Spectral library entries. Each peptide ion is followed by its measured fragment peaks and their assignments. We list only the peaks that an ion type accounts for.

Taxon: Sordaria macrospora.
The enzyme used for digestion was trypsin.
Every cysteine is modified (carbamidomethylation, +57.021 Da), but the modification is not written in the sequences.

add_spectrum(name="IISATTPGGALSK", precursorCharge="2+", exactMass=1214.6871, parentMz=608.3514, mz_array=[84.081, 86.097, 129.103, 147.113, 155.082, 159.077, 199.181, 227.175, 234.145, 283.140, 296.197, 314.208, 347.228, 367.236, 396.223, 418.266, 475.286, 483.257, 532.307, 611.356, 629.361, 730.412, 831.452, 902.493, 971.516, 989.527, 1102.609], intensity_array=[5, 90, 14, 10, 9, 2, 100, 36, 4, 5, 6, 6, 2, 2, 7, 3, 2, 3, 2, 3, 75, 24, 25, 16, 13, 100, 5], ann=["immonium K-NH3", "immonium L/I", "y1-H2O", "y1", "PG internal", "SA internal", "a2", "b2", "y2", "PGGA internal", "b3-H2O", "b3", "y3", "b4-H2O", "PGGAL internal", "y4", "y5", "PGGALS internal", "y6", "y7-H2O", "y7", "y8", "y9", "y10", "y11-H2O", "y11", "y12"])
Reliability: 0.99

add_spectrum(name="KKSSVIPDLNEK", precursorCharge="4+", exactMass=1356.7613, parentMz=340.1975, mz_array=[102.055, 129.102, 130.086, 147.113, 185.092, 213.086, 216.097, 226.082, 228.135, 244.092, 256.131, 257.197, 258.145, 274.140, 276.155, 322.210, 373.171, 390.197, 428.250, 431.260, 486.256, 503.278, 512.321, 530.329, 601.280, 618.308, 625.396, 626.383, 643.412], intensity_array=[2, 35, 13, 22, 3, 100, 7, 8, 3, 4, 2, 6, 32, 3, 16, 9, 24, 43, 4, 3, 3, 15, 4, 41, 3, 5, 5, 9, 62], ann=["immonium E", "b2++", "y1-NH3", "y1", "PD-CO internal", "PD internal", "NE-CO internal", "NE-H2O internal", "LN internal", "NE internal", "SSV-H2O internal", "b2", "y2-H2O", "SSV internal", "y2", "b6++", "y3-NH3", "y3", "b8++", "b4", "y4-NH3", "y4", "b5-H2O", "b5", "y5-NH3", "y5", "b6-H2O", "b6-NH3", "b6"])
Reliability: 0.99

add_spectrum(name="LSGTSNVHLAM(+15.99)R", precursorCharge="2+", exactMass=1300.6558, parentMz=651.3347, mz_array=[110.072, 173.129, 175.119, 201.123, 258.154, 393.192, 442.272, 506.276, 551.274, 562.796, 579.335, 594.788, 619.336, 642.334, 643.333, 678.404, 742.400, 792.448, 856.447, 879.481, 943.467, 1037.544], intensity_array=[19, 19, 17, 14, 12, 30, 21, 28, 33, 30, 90, 78, 63, 27, 100, 23, 25, 49, 25, 32, 36, 32], ann=["immonium H", "a2", "y1", "b2", "y2-CH4SO", "y3", "y4-CH4SO", "y4", "y10++", "y11-CH4SO++", "y5-CH4SO", "y11++", "precursor-CH4SO++", "precursor-H2O++", "y5", "y6-CH4SO", "y6", "y7-CH4SO", "y7", "y8-CH4SO", "y8", "y10-CH4SO"])
Reliability: 0.99

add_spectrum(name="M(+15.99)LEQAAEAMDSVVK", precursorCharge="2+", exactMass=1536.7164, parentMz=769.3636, mz_array=[129.102, 147.113, 197.128, 233.131, 246.182, 261.126, 326.171, 390.166, 432.281, 518.229, 547.310, 589.257, 678.354, 749.384, 878.422, 949.467, 1020.506, 1130.536, 1131.531, 1148.557, 1259.573, 1277.605], intensity_array=[28, 15, 25, 100, 14, 74, 19, 58, 25, 17, 19, 12, 18, 40, 42, 86, 78, 11, 39, 41, 10, 54], ann=["y1-H2O", "y1", "b2-CH4SO", "a2", "y2", "b2", "b3-CH4SO", "b3", "y4", "b4", "y5", "b5", "y6", "y7", "y8", "y9", "y10", "y11-H2O", "y11-NH3", "y11", "y12-H2O", "y12"])
Reliability: 0.99